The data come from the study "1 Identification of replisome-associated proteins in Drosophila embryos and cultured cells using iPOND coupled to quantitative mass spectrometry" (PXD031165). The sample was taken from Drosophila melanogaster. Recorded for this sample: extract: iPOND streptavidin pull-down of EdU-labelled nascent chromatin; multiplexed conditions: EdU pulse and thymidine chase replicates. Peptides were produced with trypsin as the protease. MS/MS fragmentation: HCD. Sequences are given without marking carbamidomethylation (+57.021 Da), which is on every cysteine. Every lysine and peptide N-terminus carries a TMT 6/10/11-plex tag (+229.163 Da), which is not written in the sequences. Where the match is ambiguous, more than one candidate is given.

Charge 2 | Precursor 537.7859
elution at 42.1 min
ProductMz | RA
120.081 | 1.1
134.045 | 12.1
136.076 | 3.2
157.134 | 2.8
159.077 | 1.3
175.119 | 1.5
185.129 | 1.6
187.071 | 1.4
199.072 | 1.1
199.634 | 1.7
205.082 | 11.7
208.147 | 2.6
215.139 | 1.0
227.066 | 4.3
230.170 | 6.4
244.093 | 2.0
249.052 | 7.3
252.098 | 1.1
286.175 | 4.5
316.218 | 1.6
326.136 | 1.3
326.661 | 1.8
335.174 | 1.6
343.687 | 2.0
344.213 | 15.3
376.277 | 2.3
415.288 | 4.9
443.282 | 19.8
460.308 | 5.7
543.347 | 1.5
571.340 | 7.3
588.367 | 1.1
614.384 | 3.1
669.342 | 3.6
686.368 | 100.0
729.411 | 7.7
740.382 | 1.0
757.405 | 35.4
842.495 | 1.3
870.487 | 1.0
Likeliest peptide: NVQDAIAD
How sure: secure
Competing matches: none in contention
Mods: only the fixed ones | Mass error: +1.5 ppm | Explained intensity: 83% | Bond coverage: 7 of 7 | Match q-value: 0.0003 | Protein: Keratin, type II cytoskeletal 2 epidermal (KRT2, P35908) | Protein positions: 419-426 | Measured neutral mass: 1073.557 Da | Peptide ends: one end was not made by the enzyme | Residues whose order the peaks leave open: none
Annotated peaks: 686.368 -> b4 | 757.405 -> b5 | 443.282 -> b2 | 344.213 -> b1 | 134.045 -> y1 | 205.082 -> y2 | 729.411 -> a5 | 571.340 -> b3 | 230.170 -> intact tag | 415.288 -> a2 | 669.342 -> b4-NH3 | 157.134 -> int AI-CO | 244.093 -> int QD | 185.129 -> int AI | 316.218 -> a1 | 543.347 -> a3 | 187.071 -> y2-H2O | 842.495 -> a6 | 740.382 -> b5-NH3 | 870.487 -> b6